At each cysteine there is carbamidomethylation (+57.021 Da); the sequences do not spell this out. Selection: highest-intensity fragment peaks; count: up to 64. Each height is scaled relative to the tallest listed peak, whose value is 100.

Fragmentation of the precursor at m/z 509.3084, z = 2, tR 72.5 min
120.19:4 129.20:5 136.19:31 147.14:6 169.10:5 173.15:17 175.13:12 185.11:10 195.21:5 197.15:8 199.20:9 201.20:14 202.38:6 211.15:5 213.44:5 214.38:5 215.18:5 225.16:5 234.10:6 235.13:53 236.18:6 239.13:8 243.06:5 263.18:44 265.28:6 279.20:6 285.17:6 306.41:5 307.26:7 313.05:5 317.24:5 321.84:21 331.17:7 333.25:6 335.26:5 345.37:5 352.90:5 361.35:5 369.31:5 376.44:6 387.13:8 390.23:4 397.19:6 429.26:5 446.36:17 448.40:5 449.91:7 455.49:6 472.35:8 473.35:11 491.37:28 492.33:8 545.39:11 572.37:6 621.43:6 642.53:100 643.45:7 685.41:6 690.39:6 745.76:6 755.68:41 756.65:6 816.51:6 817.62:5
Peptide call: YVLPVLASR
Estimated confidence: 0.99
Theoretical neutral mass: 1016.6019 Da | Intensity explained: 48% | Source protein: Endonuclease MutS2 (mutS2, Q9RSZ3) | Protein positions: 193-201 | Precursor neutral mass: 1016.602 Da
Annotated peaks:
120.19 4 ?
129.20 5 ?
136.19 31 ?
147.14 6 ?
169.10 5 ?
173.15 17 ?
175.13 12 y1
185.11 10 ?
195.21 5 ?
197.15 8 ?
199.20 9 ?
201.20 14 ?
202.38 6 ?
211.15 5 ?
213.44 5 ?
214.38 5 ?
215.18 5 ?
225.16 5 ?
234.10 6 ?
235.13 53 a2
236.18 6 ?
239.13 8 ?
243.06 5 ?
263.18 44 b2
265.28 6 ?
279.20 6 ?
285.17 6 ?
306.41 5 ?
307.26 7 ?
313.05 5 ?
317.24 5 ?
321.84 21 y6++
331.17 7 ?
333.25 6 y3
335.26 5 ?
345.37 5 ?
352.90 5 ?
361.35 5 ?
369.31 5 ?
376.44 6 ?
387.13 8 ?
390.23 4 ?
397.19 6 ?
429.26 5 ?
446.36 17 y4
448.40 5 ?
449.91 7 ?
455.49 6 ?
472.35 8 ?
473.35 11 b4
491.37 28 ?
492.33 8 ?
545.39 11 y5
572.37 6 b5
621.43 6 ?
642.53 100 y6
643.45 7 y6 isotope
685.41 6 b6
690.39 6 ?
745.76 6 ?
755.68 41 y7
756.65 6 ?
816.51 6 ?
817.62 5 ?

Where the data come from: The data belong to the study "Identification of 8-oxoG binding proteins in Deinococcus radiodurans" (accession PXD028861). Sampled organism(s): Deinococcus radiodurans R1 = ATCC 13939 = DSM 20539. Experimental condition: strain: R1 (ATCC 13939); material: whole-cell lysate; genotype: wild type; treatment: 8-oxoG-modified RNA bait; medium: TGY; time: harvested at OD600 0.8; extract: RNA affinity pull-down eluate. Digestion: trypsin. Tandem mass spectra were obtained by HCD. Fragment masses are of low resolution, good to about 0.5 m/z.